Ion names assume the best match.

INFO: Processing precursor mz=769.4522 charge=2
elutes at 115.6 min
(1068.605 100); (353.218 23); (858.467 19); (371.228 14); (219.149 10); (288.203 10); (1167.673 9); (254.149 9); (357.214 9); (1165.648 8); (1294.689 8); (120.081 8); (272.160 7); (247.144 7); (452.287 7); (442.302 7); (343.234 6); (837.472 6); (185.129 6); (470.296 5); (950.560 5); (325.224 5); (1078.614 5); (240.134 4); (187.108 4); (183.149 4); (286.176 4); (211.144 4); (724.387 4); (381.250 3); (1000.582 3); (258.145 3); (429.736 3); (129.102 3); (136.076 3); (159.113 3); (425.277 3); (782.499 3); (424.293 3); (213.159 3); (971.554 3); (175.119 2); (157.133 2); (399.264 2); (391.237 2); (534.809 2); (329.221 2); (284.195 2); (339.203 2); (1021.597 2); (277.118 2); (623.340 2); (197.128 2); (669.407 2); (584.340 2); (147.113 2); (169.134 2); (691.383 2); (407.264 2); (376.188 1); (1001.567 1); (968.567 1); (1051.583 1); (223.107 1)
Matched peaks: 1068.605 y10, 353.218 b4-H2O, 858.467 y8, 371.228 b4, 288.203 y2, 1167.673 y11, 254.149 b3-H2O, 357.214 internal ASVV, 272.160 b3, 452.287 b5-H2O, 442.302 a5, 343.234 a4, 185.129 b2, 470.296 b5, 240.134 internal ASV-H2O, 187.108 internal SV, 183.149 internal PL-CO, 286.176 internal SVV, 211.144 internal PL, 258.145 internal ASV, 429.736 y8++, 159.113 internal SV-CO, 971.554 y9, 175.119 y1, 157.133 a2, 534.809 y10++, 197.128 internal VP, 584.340 y11++, 169.134 internal VP-CO, 407.264 internal VPLP, 1051.583 y10-NH3
Match: LASVVPLPTGSLDLR - uncertain, 50%; LASVVPIPTGSLDLR - uncertain, 50%
Measured neutral mass: 1536.890 Da

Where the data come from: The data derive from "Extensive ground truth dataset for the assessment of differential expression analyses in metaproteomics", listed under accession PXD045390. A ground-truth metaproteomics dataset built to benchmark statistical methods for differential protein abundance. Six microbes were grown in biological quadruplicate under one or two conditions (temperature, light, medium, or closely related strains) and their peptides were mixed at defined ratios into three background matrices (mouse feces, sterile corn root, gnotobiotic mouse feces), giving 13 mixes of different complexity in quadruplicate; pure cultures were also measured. Proteolytic enzyme: trypsin. Measured on Orbitrap Exploris 480 (HCD).